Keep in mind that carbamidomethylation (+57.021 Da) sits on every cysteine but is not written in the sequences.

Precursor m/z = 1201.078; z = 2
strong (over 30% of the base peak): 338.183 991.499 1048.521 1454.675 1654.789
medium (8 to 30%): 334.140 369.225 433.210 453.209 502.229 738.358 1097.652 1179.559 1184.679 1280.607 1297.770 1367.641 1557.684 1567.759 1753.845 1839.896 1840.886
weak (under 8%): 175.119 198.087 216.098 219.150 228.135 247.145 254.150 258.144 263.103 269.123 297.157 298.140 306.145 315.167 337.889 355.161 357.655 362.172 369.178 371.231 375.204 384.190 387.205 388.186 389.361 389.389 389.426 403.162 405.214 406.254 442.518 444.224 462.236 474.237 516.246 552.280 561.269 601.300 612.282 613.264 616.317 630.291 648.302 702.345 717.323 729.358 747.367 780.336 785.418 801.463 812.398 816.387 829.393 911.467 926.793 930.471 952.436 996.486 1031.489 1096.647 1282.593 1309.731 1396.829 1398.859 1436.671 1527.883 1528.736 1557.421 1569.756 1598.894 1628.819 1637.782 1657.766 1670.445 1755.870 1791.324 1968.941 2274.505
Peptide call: ADFVQSVSISSTMGPGVWVDYR (almost certain, 99%)
Modified residues: none
Theoretical neutral mass: 2400.1420 Da
Bonds covered: 17 of 21
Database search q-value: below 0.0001
Source protein: Large ribosomal subunit protein uL1 (rplA, A0A0B7GTZ5)
Location: 202-223
Residues the ladder does not order: A1-F3, P15-V17
Identified fragments:
- y15, 1654.79
- y13, 1454.68
- y2, 338.18
- y9, 1048.52
- y8, 991.50
- y12, 1367.64
- y5, 738.36
- b3, 334.14
- y10, 1179.56
- y14, 1567.76
- y17, 1840.89
- y16, 1753.85
- y11, 1280.61
- b4, 433.21
- y3, 453.21
- a4, 405.21
- y1, 175.12
- b8-H2O, 816.39
- y18, 1968.94
- internal FVQ, 375.20
- internal VQS-H2O, 297.16
- b6, 648.30
- internal VQ, 228.14
- y4, 552.28
- internal FV, 247.15
- internal VQS, 315.17
- internal FV-CO, 219.15
- b6-H2O, 630.29
- internal DF, 263.10
- internal QS, 216.10
- b7-H2O, 729.36
- y13-H2O, 1436.67
- internal DFV, 362.17
- b5, 561.27
- a3, 306.15
- y9-NH3, 1031.49
- b7, 747.37
- internal FVQS, 462.24
- internal QS-H2O, 198.09
- internal PGV, 254.15

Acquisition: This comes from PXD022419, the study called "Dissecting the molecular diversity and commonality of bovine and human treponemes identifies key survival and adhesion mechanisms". Sample details: organism: Treponema phagedenis; material: cell pellet. The digestion used trypsin. Analysis was carried out on Q Exactive.